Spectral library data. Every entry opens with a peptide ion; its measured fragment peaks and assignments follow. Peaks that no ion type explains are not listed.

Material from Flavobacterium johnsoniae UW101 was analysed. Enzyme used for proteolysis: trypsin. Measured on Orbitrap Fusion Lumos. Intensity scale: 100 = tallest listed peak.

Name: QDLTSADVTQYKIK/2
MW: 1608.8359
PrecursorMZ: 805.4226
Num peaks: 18
147.112 40 y1
226.082 52 b2-H2O
227.066 27 b2-NH3
244.092 95 b2
260.197 32 y2
357.177 54 b3
388.293 33 y3
441.198 43 b4-NH3
683.881 23 y12 2+
780.459 45 y6
796.418 33 prec-H2O 2+
879.528 37 y7
994.555 63 y8
1065.596 52 y9
1152.625 100 y10
1253.671 57 y11
1366.750 41 y12
1367.758 45 y12 isotope
Confidence in the match: 99%

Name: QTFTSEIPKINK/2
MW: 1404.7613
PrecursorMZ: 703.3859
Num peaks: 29
129.102 72 y1-H2O
130.086 7 y1-NH3
147.112 18 y1
202.118 11 a2
212.103 31 b2-H2O
213.086 10 b2-NH3
221.128 17 TF-CO internal
226.154 33 PK internal
230.113 15 b2
243.144 7 y2-H2O
249.122 6 TF internal
261.155 44 y2
339.238 15 IPK internal
359.171 17 b3-H2O
374.239 8 y3
453.282 9 PKIN internal
461.203 27 b4-NH3
582.364 15 y5-NH3
599.387 100 y5
676.294 21 b6-H2O
694.379 16 prec-H2O 2+
694.881 25 prec-H2O 2+ isotope
712.470 20 y6
789.378 21 b7-H2O
841.510 14 y7
928.543 23 y8
1014.526 9 b9-H2O
1029.595 26 y9
1176.660 38 y10
Confidence in the match: 99%